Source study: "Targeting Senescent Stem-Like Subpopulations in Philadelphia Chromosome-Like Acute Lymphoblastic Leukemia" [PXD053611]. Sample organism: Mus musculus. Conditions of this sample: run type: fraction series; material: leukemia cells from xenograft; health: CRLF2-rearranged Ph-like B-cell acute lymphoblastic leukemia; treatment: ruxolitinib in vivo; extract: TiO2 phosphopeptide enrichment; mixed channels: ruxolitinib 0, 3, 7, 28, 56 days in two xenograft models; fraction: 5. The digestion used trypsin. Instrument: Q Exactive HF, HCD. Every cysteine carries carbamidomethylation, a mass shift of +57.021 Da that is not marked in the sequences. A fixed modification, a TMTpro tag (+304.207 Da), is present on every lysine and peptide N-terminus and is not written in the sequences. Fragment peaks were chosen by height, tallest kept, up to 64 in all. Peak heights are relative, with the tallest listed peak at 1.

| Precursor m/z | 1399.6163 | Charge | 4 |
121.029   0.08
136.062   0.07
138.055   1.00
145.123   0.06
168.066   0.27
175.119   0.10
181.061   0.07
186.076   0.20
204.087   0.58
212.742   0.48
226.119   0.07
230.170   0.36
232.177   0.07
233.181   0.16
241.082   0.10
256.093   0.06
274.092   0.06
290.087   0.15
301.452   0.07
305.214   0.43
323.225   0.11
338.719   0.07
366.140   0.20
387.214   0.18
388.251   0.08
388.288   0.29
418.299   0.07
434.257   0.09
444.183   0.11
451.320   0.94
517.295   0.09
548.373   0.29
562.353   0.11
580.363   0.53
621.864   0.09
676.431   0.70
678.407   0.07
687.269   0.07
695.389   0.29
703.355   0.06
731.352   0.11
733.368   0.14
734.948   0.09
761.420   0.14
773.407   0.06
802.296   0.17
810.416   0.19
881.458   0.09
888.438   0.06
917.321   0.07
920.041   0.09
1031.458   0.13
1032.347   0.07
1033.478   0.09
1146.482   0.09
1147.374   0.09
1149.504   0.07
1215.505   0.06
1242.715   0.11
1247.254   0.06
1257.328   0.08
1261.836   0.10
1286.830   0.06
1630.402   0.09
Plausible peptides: unassigned
Observed mass: 5594.436 Da